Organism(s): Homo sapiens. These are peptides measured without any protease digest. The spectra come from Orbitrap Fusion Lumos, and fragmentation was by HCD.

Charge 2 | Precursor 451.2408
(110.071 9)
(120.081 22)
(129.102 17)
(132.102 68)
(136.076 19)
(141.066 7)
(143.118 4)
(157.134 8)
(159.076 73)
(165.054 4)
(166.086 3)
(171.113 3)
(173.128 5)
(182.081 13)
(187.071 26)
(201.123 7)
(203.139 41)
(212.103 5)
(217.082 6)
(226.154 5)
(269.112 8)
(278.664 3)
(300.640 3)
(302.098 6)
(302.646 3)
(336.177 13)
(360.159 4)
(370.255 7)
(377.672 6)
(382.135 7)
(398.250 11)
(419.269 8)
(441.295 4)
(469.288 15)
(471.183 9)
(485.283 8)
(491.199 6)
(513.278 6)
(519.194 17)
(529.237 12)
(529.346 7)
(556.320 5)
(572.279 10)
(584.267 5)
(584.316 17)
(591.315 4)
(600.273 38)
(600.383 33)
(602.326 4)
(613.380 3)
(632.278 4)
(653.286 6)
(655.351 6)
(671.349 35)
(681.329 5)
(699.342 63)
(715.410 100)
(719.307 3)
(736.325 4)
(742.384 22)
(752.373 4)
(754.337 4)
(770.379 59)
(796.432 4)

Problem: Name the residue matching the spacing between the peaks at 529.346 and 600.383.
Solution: They sit 71.037 apart, and that matches alanine (A) (residue mass 71.037).

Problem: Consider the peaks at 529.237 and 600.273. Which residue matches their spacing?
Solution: The gap equals 71.036 and corresponds to alanine (A), which has a residue mass of 71.037.

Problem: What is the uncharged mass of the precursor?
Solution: That works out to 900.467 Da: (m/z − 1.00728) × 2.

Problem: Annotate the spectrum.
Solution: 132.102 is y1 +L; 203.139 is y2 +A; 529.346 is y5 +RAV; 600.383 is y6 +A; 715.410 is y7 +D; 187.071 is b2 +DA; 302.098 is b3 +D; 529.237 is b5 +AR; 600.273 is b6 +A; 300.640 is b6²⁺; 699.342 is b7 +V; 770.379 is b8 +A; 681.329 is b7-H2O; 752.373 is b8-H2O; 159.076 is a2; 572.279 is a6; 671.349 is a7; 742.384 is a8; 143.118 is internal AV-CO; 171.113 is internal AV; 398.250 is internal ARAV

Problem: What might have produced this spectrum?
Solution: DADARAVAL
Probability correct: 99%
Runners-up: none

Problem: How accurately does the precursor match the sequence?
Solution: m/z (calc) = 451.2405; error = +0.6 ppm.

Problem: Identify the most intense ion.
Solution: The ion y7 gives the peak at m/z 715.410; it corresponds to the last 7 residues (DARAVAL), charge 1+.

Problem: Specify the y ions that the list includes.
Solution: y1, y2, y5, y6 and y7.

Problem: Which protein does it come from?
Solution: SPRY domain-containing SOCS box protein 3 (SPSB3, Q6PJ21), residues 21 to 29.